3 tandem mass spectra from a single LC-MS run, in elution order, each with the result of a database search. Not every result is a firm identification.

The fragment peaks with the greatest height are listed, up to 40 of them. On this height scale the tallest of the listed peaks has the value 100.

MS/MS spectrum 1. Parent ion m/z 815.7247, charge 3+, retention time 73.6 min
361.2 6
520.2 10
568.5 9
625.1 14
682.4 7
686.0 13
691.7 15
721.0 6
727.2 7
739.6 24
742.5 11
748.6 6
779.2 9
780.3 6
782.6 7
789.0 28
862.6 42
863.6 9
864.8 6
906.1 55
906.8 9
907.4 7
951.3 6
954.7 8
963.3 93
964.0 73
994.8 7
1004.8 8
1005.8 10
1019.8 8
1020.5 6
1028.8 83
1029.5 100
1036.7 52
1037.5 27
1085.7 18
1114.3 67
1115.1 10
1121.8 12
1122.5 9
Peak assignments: a4 361.2 | b5 520.2 | y10(2+) 568.5 | y11(2+) 625.1 | y12(2+) 682.4 | y13(2+) 739.6 | y14(2+) 789.0 | y15(2+) 862.6 | y16(2+) 906.1 | b9-NH3 951.3 | y17(2+) 963.3 | y18(2+) 1029.5 | y19(2+) 1085.7 | y20(2+) 1114.3
Top candidate: AM[+15.9949]GIMN[+0.9840]SFVNDIFERIAGEASR
Match probability: 80%
Other possibilities: AM[+15.9949]GIMNSFVN[+0.9840]DIFERIAGEASR, 10%
Same sequence; the site is what is uncertain.

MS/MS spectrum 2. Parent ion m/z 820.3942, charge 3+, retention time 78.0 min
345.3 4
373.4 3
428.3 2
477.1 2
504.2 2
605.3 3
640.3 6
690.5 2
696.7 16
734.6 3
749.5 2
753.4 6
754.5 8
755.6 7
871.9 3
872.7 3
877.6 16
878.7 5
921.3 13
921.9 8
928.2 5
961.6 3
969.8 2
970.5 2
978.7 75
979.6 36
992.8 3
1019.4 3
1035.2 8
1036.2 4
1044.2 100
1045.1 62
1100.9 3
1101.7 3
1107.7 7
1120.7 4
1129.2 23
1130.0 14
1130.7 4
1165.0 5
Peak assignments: b4 373.4 | b5 504.2 | y18(3+) 696.7 | y13(2+) 754.5 | y15(2+) 877.6 | y16(2+) 921.3 | y17(2+) 978.7 | y18-H2O(2+) 1035.2 | y18(2+) 1044.2 | y20(2+) 1129.2
Top candidate: AMGIMN[+0.9840]SFVNDIFERIASEASR
Match probability: 35%
Other possibilities: AMGIMNSFVN[+0.9840]DIFERIASEASR, 10%; anything else, 55%
Same sequence; the site is what is uncertain.

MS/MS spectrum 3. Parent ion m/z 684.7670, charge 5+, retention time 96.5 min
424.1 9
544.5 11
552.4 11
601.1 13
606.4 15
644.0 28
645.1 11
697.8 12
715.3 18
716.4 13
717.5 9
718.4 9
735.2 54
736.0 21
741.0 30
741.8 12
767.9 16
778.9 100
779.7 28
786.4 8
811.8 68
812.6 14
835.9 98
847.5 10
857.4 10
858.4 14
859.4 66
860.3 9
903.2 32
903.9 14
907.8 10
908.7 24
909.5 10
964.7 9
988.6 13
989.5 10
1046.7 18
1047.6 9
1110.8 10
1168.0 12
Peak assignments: b7 552.4 | y12(2+) 644.0 | b8 715.3 | y16(2+) 857.4 | y17(2+) 907.8 | b11 988.6 | b11 isotope 989.5
Top candidate: VGAGAPVYMAAVLEYLTAEILELAGNAARDNKK isolated at M+1
Match probability: 75%
Other possibilities: VGAGAPVYMAAVLEYLTAEILELAGNAARDN[+0.9840]KK, 5%; VGAGAPVYMAAVLEYLTAEILELAGN[+0.9840]AARDNKK, 5%; anything else, 15%

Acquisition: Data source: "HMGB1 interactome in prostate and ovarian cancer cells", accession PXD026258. This one is from Homo sapiens. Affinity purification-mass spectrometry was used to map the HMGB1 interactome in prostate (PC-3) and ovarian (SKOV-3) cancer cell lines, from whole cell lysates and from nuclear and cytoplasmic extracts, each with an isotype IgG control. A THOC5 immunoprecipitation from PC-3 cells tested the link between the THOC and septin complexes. Sample details: material: cancer cells. Enzyme used for proteolysis: trypsin. Instrument: LTQ Orbitrap Velos (fragmentation by CID). The fragment scans are low resolution (about ±0.5 m/z).